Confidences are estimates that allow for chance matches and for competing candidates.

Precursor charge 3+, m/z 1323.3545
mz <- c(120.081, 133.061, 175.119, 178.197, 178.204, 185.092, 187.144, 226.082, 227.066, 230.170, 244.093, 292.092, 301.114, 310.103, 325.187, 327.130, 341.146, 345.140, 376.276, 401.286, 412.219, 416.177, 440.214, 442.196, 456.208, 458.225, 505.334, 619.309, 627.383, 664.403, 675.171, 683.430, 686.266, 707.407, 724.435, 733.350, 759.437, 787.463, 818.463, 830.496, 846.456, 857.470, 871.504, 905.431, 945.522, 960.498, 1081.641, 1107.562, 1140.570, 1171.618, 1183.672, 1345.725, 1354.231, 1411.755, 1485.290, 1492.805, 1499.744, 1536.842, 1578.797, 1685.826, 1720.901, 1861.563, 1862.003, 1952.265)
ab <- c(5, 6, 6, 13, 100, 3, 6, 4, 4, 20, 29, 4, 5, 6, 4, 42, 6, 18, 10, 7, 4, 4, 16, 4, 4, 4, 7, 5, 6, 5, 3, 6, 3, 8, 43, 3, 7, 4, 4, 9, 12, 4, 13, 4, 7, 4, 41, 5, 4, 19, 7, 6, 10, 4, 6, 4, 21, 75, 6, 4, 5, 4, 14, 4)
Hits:
#1 DQTIAPSSSLFNPEDFK[+229.1629]PLDPTQEPIFPPELLR (prob. 90%)
Chemical formula: C179[13C]4H280N41[15N]O56
Calculated monoisotopic mass: 3967.0458 Da
Error: -1.0 ppm
Protein match: Xanthine dehydrogenase/oxidase (Xdh, Q00519)
Protein positions: 188-220
Species: Mus musculus
Observed mass: 3967.042 Da
Assigned peaks: 120.081 immonium F, 175.119 y_1, 185.092 int PS, 226.082 b_2-H2O, 227.066 b_2-NH3, 230.170 tag ion, 244.093 b_2, 327.130 b_3-H2O, 341.146 int NPE, 345.140 b_3, 401.286 y_3, 440.214 b_4-H2O, 442.196 int DPTQ, 456.208 int PTQE, 458.225 b_4, 505.334 int FK[+229.1629], 619.309 int PSSSLF, 627.383 y_5, 683.430 int K[+229.1629]PLD, 707.407 y_6-NH3, 724.435 y_6, 846.456 int PEDFK[+229.1629], 871.504 y_7, 1081.641 y_9, 1183.672 y_18++, 1345.725 y_21-NH3++, 1354.231 y_21++, 1536.842 y_13, 1862.003 y_16

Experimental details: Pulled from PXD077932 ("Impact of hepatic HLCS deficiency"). Sampled organism(s): Mus musculus. Conditions of this sample: run type: fraction series; material: liver; genotype: Hlcs floxed; time: 24 h fasted; tmt mix: eGFP-injected control and iCre-injected Hlcs liver knockout; fraction: 3. Proteolysis was carried out with trypsin. Precursors were fragmented using HCD; instrument: Orbitrap Fusion Lumos.